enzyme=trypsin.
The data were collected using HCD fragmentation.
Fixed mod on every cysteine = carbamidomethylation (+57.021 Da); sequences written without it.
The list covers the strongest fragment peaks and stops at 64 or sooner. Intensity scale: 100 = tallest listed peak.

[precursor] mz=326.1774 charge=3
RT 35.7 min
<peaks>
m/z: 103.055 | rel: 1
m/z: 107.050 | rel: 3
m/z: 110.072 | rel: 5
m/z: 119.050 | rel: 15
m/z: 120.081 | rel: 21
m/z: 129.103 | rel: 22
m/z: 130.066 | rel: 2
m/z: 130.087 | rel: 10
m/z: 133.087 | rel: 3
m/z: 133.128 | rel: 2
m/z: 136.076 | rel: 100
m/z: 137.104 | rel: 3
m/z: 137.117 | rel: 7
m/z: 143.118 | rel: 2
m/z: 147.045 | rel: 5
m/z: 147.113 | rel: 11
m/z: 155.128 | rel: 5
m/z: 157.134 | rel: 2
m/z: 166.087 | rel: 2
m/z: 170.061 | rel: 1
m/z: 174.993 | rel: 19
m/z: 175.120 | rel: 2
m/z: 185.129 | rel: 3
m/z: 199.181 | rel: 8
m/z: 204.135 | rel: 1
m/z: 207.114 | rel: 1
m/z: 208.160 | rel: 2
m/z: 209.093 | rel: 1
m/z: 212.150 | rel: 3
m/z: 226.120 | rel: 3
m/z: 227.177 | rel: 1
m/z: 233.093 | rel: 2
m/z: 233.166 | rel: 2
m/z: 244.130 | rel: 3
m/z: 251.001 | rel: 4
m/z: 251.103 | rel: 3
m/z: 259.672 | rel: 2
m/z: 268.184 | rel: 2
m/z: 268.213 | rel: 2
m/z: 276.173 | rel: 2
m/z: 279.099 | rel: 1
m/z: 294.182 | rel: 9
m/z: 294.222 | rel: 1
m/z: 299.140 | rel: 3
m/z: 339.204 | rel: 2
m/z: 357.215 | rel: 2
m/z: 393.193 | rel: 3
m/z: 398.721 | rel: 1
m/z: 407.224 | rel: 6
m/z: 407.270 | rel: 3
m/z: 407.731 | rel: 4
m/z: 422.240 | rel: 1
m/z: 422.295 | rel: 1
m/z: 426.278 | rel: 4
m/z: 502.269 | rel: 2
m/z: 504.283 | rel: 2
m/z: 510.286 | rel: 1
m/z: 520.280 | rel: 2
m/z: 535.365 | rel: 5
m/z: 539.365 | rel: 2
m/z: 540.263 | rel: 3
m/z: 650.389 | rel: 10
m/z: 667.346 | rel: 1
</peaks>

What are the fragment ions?
147.113 y(1) +K | 294.182 y(2) +F | 407.270 y(3) +L | 204.135 y(3) 2+ | 535.365 y(4) +K | 268.184 y(4) 2+ | 650.389 y(5) +D | 407.224 y(6) 2+ +Y | 129.103 y(1)-H2O | 130.087 y(1)-NH3 | 276.173 y(2)-H2O | 259.672 y(4)-NH3 2+ | 398.721 y(6)-NH3 2+ | 299.140 a(2) | 244.130 internal DK | 251.103 internal YD-CO | 279.099 internal YD | 357.215 internal DKL | 504.283 internal DKLF | 520.280 internal YDKL | 120.081 F immonium | 136.076 Y immonium

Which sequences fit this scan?
YYDKLFK
Confidence in the match: very high, 99%
Also possible: none in contention

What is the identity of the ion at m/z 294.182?
m/z 294.182 represents y(2), namely the last 2 residues (FK), charge 1+.